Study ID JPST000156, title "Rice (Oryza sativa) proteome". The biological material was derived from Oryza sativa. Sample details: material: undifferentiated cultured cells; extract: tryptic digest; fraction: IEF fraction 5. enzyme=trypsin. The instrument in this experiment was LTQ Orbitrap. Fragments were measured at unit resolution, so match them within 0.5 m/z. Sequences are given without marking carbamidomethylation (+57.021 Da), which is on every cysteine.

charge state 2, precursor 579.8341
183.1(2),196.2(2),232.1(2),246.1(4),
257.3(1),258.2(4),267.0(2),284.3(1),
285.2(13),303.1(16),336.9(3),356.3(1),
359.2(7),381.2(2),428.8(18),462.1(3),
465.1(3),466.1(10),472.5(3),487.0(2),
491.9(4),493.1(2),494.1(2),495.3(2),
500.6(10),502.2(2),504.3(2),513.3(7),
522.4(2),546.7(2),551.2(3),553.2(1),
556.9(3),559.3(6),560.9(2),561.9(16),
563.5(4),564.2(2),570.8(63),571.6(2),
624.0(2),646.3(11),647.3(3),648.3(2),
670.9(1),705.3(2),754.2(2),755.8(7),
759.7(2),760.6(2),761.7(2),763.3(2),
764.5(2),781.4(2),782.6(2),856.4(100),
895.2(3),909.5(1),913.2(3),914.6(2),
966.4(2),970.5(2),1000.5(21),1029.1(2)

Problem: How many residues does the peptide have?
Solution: Its length is 12 residues.

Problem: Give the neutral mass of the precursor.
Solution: Take the m/z, subtract 1.00728, multiply what remains by 2, and you get 1157.654 Da.

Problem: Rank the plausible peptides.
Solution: SAGSPLSSLLAR
Reliability: confident

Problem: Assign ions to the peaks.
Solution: [(246.1, "y2"), (285.2, "b4-H2O"), (303.1, "b4"), (359.2, "y3"), (428.8, "y8^2"), (500.6, "y10^2"), (513.3, "b6"), (559.3, "y5"), (570.8, "prec-H2O^2"), (646.3, "y6"), (647.3, "y6 isotope"), (856.4, "y8"), (1000.5, "y10")]

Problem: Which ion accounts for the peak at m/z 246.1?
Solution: It is y2 at m/z 246.1: the last 2 residues (AR), charge 1+.